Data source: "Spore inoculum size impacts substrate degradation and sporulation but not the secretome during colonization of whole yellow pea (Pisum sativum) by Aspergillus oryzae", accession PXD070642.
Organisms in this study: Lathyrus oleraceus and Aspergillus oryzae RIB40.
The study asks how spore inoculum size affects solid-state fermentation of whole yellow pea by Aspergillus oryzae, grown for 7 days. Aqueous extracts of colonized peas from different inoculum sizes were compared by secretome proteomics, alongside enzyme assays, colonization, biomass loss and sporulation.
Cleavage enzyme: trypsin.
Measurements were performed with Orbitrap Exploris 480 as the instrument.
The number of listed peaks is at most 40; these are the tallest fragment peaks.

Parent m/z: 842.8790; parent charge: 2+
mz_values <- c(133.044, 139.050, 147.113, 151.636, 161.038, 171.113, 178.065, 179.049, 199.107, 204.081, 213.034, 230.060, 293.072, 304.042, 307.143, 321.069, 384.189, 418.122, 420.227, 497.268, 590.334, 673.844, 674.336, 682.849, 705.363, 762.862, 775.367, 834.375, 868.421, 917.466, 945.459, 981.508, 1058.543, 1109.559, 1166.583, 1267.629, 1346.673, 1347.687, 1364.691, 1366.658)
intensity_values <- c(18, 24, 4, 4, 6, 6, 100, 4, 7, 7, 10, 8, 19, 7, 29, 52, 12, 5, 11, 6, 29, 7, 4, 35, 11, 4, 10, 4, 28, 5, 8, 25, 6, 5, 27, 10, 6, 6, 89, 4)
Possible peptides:
1. C(+57.02)C(+57.02)PTGQIYDGLIC(+57.02)K (high)
Chemical formula: C70H113N19O23S3; Theoretical neutral mass: 1683.7419 Da; Mass error: +0.9 ppm; Bond coverage: 12 of 13; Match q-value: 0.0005; Protein match: DNA, SC003 (AO090003000833, Q2UKF1); Protein positions: 114-127; Protein's organism: Aspergillus oryzae; Residues whose order the peaks leave open: G10-L11
Fragment annotation:
mz,ion
147.113,y1+
307.143,y2+
420.227,y3+
590.334,y5+
705.363,y6+
868.421,y7+
981.508,y8+
1109.559,y9+
1166.583,y10+
1267.629,y11+
1364.691,y12+
682.849,y12++
762.862,y13++
321.069,b2+
418.122,b3+
1346.673,y12-H2O+
673.844,y12-H2O++
674.336,y12-NH3++
133.044,a1+
293.072,a2+
171.113,int GL
199.107,int PT
384.189,int PTGQ
1347.687,y12-H2O+ isotope